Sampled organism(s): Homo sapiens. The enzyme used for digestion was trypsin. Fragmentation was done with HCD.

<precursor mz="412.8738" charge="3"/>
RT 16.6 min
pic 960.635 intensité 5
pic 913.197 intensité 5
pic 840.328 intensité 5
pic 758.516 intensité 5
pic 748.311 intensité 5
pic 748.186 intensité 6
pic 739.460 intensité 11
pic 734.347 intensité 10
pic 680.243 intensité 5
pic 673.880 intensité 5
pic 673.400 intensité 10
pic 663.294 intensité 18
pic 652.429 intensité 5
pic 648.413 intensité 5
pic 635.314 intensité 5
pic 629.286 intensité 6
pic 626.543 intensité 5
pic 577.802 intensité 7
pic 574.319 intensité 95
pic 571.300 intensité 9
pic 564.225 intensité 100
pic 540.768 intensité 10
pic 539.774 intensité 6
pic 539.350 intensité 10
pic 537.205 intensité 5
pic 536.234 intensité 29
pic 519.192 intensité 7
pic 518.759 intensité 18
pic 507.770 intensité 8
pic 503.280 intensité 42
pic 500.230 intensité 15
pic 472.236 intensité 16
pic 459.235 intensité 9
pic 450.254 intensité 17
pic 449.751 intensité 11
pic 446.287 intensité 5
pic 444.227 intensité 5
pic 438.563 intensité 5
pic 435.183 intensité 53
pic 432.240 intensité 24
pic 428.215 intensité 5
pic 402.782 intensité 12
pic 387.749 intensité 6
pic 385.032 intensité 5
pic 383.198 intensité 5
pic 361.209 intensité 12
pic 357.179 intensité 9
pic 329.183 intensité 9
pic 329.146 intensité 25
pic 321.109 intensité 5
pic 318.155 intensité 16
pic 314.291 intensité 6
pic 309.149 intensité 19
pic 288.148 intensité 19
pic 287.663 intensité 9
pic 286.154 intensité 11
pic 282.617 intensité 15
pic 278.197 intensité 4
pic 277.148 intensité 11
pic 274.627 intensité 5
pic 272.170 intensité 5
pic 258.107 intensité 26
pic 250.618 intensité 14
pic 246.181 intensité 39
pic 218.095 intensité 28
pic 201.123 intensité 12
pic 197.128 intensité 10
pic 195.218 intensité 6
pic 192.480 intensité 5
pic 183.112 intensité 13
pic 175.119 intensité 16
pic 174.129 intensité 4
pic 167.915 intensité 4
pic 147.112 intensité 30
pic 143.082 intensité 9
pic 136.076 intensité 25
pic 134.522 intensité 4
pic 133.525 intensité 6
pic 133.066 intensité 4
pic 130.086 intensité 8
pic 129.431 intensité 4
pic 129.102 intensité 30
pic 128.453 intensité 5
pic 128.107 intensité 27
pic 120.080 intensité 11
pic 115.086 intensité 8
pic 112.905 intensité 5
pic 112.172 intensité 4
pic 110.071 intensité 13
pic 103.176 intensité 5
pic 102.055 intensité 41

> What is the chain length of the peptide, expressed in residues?
The peptide has 11 residues.

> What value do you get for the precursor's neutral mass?
Evaluating 3 × (m/z − 1.00728) gives 1235.600 Da.

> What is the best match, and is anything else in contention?
RMM(ox)EVAAADVK (strong)

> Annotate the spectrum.
147.112 y(1)+ | 246.181 y(2)+ | 361.209 y(3)+ | 432.240 y(4)+ | 503.280 y(5)+ | 574.319 y(6)+ | 287.663 y(6)++ | 288.148 b(2)+ | 435.183 b(3)+ | 218.095 b(3)++ | 564.225 b(4)+ | 282.617 b(4)++ | 663.294 b(5)+ | 129.102 y(1)-H2O+ | 130.086 y(1)-NH3+ | 500.230 b(4)-CH4SO+ | 536.234 a(4)+ | 115.086 internal-AA-CO | 143.082 internal-AA | 258.107 internal-AAD | 329.146 internal-AAAD | 357.179 internal-AADV | 102.055 immonium E

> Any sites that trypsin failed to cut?
1, C-terminal to R1.

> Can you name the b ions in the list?
b2, b3, b4 and b5.

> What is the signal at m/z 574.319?
The annotation at m/z 574.319 is y(6)+, which stands for the last 6 residues (AAADVK), charge 1+.